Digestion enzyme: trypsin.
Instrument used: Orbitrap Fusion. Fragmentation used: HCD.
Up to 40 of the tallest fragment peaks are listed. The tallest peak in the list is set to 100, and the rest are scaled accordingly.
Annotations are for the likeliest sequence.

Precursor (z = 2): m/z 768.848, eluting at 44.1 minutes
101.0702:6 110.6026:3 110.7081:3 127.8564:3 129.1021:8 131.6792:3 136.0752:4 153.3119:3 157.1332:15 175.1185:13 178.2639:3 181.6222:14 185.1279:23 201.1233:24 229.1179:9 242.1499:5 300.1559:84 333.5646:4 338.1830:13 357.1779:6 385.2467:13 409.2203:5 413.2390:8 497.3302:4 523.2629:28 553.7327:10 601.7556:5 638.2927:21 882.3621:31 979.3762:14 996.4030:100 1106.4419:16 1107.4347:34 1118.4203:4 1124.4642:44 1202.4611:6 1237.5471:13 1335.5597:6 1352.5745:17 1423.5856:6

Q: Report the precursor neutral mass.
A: 1535.681 Da, calculated as (m/z − 1.00728) × 2.

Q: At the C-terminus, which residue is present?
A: Arginine (R)

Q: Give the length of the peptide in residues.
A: 13 amino acid residues.

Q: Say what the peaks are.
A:
175.1185: y1 +R
338.1830: y2 +Y
409.2203: y3 +A
523.2629: y4 +N
638.2927: y5 +D
882.3621: y7 +DE
996.4030: y8 +N
1124.4642: y9 +Q
1237.5471: y10 +L
1352.5745: y11 +D
185.1279: b2 +LA
300.1559: b3 +D
413.2390: b4 +L
979.3762: y8-NH3
1106.4419: y9-H2O
1107.4347: y9-NH3
553.7327: y9-H2O(2+)
157.1332: a2
385.2467: a4
201.1233: int(DL-CO)
229.1179: int(DL)
242.1499: int(LQ)
357.1779: int(DLQ)
101.0702: immonium Q
136.0752: immonium Y

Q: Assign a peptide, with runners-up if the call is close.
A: LADLQNDEDNAYR
P(correct): 99%